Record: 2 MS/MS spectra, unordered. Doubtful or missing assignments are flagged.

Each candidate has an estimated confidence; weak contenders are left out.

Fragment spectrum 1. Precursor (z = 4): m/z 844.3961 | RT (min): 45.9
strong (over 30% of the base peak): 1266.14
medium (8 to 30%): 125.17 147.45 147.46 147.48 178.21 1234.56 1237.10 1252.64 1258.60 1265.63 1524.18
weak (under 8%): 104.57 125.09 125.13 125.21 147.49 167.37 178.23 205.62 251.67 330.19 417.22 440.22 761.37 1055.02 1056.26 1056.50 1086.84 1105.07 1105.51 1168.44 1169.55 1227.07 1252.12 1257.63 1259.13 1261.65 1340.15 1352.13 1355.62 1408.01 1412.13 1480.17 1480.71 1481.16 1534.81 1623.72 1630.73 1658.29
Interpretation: TSPHFSSYDEGPLDVSMAATNLENQLHSAQK (confidence 60%)
Observed mass: 3373.555 Da
Peak identities: [(330.19, "z3"), (417.22, "z4"), (440.22, "c4"), (761.37, "c7"), (1169.55, "c22++"), (1265.63, "z11"), (1480.17, "c27++")]

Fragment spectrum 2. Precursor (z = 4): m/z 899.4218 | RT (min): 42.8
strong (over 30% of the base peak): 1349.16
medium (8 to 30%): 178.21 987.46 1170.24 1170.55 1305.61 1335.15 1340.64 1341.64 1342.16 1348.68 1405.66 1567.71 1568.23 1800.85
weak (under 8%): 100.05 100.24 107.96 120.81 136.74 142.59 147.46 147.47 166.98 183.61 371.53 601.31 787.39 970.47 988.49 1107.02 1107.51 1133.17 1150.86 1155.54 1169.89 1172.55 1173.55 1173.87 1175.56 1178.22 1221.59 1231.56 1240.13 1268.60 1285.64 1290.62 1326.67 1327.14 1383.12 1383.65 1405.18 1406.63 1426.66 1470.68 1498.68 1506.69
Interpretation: EFLGHWEAM[Oxidation]PEPTVSPVNASDIHWSSSSLPDR (confidence 90%)
Bonds covered: 9 of 31
Observed mass: 3593.658 Da
Peak identities: [(601.31, "c5"), (787.39, "c6"), (987.46, "c8"), (1107.02, "c20++"), (1155.54, "z10"), (1231.56, "c10"), (1268.60, "z11"), (1340.64, "z25++"), (1383.65, "z12"), (1470.68, "z13")]

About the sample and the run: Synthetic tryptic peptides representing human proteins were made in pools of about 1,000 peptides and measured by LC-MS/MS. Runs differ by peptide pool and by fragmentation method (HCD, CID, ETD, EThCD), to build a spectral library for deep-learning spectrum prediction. Sample conditions: run type: standard; material: synthetic tryptic peptide pool. Which instrument and fragmentation? Orbitrap Fusion ETD and ETD. These are synthetic peptides, not a digest.